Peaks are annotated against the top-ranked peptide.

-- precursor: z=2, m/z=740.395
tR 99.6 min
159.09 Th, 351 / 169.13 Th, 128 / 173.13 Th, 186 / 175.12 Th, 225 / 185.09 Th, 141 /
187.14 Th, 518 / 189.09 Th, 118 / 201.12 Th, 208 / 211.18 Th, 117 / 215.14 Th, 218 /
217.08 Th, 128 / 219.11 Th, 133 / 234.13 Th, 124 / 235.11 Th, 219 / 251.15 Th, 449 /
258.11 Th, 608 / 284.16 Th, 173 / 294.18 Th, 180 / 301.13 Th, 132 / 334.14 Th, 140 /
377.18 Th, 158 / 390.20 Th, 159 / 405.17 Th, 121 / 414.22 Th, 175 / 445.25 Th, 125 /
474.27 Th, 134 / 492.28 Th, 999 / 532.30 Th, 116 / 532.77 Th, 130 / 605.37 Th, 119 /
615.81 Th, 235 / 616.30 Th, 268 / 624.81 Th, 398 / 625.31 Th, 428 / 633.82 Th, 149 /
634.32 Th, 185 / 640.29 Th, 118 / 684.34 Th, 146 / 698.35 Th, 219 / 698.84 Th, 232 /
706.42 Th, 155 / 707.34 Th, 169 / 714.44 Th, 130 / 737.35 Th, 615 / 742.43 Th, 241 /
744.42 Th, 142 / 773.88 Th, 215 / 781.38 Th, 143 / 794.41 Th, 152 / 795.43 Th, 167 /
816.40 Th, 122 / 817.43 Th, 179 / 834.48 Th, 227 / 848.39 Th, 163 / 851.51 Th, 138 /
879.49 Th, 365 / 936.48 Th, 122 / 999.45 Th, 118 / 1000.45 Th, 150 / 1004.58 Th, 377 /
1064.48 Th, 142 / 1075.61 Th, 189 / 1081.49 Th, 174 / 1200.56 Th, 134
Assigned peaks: 294.18: y2, 492.28: y4, 605.37: y5, 706.42: y6, 834.48: y7, 474.27: y8 2+, 1004.58: y9, 1075.61: y10, 258.11: b3, 405.17: b4, 377.18: a4, 334.14: int. ADF
Peptide: AADFAGIQTLPTFK - 99%
Backbone bonds with an ion: 9 of 13 | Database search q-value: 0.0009 | Residues whose order the peaks leave open: A1-D3, P11-T12, F13-K14

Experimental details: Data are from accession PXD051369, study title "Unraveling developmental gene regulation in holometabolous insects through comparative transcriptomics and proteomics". The sample is from Bombyx mori. Digestion: trypsin. Setup: Orbitrap Exploris 480, HCD.